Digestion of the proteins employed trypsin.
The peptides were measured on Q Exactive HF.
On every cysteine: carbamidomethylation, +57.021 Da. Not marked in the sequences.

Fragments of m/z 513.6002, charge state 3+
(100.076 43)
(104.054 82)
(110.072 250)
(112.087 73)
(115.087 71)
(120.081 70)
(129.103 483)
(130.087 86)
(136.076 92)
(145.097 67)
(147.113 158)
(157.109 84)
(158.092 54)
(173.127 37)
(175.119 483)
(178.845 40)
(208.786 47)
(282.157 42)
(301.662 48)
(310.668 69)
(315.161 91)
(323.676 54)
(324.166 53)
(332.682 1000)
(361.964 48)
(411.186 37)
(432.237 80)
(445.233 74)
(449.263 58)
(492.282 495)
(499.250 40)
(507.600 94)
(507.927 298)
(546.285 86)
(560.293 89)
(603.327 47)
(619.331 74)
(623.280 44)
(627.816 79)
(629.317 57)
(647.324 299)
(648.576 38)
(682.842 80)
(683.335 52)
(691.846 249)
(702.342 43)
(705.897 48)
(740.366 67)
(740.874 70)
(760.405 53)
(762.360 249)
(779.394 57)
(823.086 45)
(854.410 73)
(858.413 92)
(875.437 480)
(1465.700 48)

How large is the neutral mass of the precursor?
Multiplying (m/z − 1.00728) by 3 gives a neutral mass of 1537.779 Da.

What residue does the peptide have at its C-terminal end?
Arginine, symbol R.

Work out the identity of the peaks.
104.054 (imm(M)), 112.087 (imm(R-NH3)), 120.081 (imm(F)), 157.109 (y1-H2O), 158.092 (y1-NH3), 175.119 (y1), 282.157 (y4++), 315.161 (b5-H2O++), 323.676 (y5-H2O++), 324.166 (b5++), 332.682 (y5++), 432.237 (b3), 445.233 (y3-NH3), 507.600 (precursor-H2O+++), 507.927 (precursor-NH3+++), 546.285 (y4-NH3), 560.293 (b4), 619.331 (a5), 627.816 (y10++), 629.317 (b5-H2O), 647.324 (b5), 682.842 (b11++), 683.335 (y11-NH3++), 691.846 (y11++), 760.405 (b6), 762.360 (y6-NH3), 858.413 (b7-NH3), 875.437 (b7)

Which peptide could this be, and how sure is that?
RQFQSLDTTMRR
Estimated probability: 99%

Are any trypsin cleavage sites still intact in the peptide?
2, namely after R1 and R11.

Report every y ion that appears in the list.
y1, y4, y5, y10 and y11.